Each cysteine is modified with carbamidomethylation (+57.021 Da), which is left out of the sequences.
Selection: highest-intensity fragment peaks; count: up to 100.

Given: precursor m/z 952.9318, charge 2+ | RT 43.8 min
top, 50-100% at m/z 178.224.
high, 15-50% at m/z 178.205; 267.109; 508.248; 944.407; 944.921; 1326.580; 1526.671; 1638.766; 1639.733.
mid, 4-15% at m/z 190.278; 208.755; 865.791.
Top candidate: HELQANCYEEVK[+114.0429]DR
Match confidence: possible
Observed mass: 1903.849 Da
Fragment matches:
1326.58  y9
1638.77  y12
267.11  b2
508.25  b4
944.41  precursor-NH3++

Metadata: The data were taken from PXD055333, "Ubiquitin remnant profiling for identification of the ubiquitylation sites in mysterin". The sample originates from Homo sapiens. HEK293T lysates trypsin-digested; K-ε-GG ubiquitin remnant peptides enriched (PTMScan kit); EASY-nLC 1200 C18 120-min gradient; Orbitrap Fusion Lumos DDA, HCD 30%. Conditions of this sample: strain: HEK293T; material: cells; genotype: mysterin RING finger mutant (H4014N) overexpression; extract: K-ε-GG ubiquitin remnant peptide enrichment. The protease here was trypsin. Acquired on Orbitrap Fusion Lumos with HCD.